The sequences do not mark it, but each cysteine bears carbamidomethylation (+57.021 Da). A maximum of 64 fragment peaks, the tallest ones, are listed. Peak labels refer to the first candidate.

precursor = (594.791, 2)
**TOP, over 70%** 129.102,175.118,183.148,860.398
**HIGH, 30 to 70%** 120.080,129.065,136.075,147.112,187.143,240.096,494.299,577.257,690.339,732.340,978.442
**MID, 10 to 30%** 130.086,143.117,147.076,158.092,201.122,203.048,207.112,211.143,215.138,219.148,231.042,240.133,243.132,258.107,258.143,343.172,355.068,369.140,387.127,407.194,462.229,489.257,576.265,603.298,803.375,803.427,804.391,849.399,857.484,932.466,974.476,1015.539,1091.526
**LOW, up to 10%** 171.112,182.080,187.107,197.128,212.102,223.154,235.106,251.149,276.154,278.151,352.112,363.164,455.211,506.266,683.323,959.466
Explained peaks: y1 = 147.112; y2 = 276.154; y3 = 407.194; y4 = 506.266; y7 = 849.399; y8 = 978.442; y9 = 1091.526; b2 = 211.143; b4 = 455.211; b6 = 683.323; y1-H2O = 129.102; y1-NH3 = 130.086; y2-H2O = 258.143; a2 = 183.148
Best candidate: PLEDVEVMEK [99%]
Elemental formula: C51H85N11O19S; Matched intensity: 27%; Bonds covered: 8 of 9; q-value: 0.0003; Neutral mass: 1187.567 Da

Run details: The material is from Mus musculus. Sample details: strain: C57BL/6J; material: quadriceps muscle; extract: multiplexed kinase inhibitor bead enrichment. The protease here was trypsin. Recorded with HCD fragmentation (instrument: Q Exactive HF).